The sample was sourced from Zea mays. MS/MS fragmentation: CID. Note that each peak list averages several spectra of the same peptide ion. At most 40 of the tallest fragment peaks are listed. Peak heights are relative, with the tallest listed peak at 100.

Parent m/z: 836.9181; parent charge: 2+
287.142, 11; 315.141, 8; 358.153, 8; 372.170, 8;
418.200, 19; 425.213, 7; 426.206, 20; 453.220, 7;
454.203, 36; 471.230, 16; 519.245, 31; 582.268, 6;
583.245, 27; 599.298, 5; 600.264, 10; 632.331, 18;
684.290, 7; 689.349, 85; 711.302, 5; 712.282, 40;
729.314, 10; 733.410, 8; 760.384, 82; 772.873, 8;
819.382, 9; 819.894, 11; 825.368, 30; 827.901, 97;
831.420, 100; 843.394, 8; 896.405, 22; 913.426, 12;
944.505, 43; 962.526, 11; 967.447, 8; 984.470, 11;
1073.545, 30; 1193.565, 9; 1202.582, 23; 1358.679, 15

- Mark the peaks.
  287.142 (a2) | 315.141 (b2) | 358.153 (internal-VEE) | 372.170 (internal-EEL) | 418.200 (y4) | 453.220 (b4-H2O) | 454.203 (b4-NH3) | 471.230 (b4) | 519.245 (y5) | 582.268 (b5-H2O) | 583.245 (b5-NH3) | 600.264 (b5) | 632.331 (y6) | 689.349 (y7) | 711.302 (b6-H2O) | 712.282 (b6-NH3) | 729.314 (b6) | 760.384 (y8) | 772.873 (y15^2) | 825.368 (b7-NH3) | 827.901 (p-H2O^2) | 831.420 (y9) | 896.405 (b8-NH3) | 913.426 (b8) | 944.505 (y10) | 967.447 (b9-NH3) | 984.470 (b9) | 1073.545 (y11) | 1202.582 (y12) | 1358.679 (y14)

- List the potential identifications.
  QWGVEELAAGLTGEGR 0.99

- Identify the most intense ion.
  For m/z 831.420, the assignment is y9: the last 9 residues (AAGLTGEGR), charge 1+.

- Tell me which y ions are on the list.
  y4, y5, y6, y7, y8, y9, y10, y11, y12, y14 and y15.

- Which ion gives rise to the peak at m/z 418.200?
  The peak at m/z 418.200 belongs to y4, i.e. the last 4 residues (GEGR), charge 1+.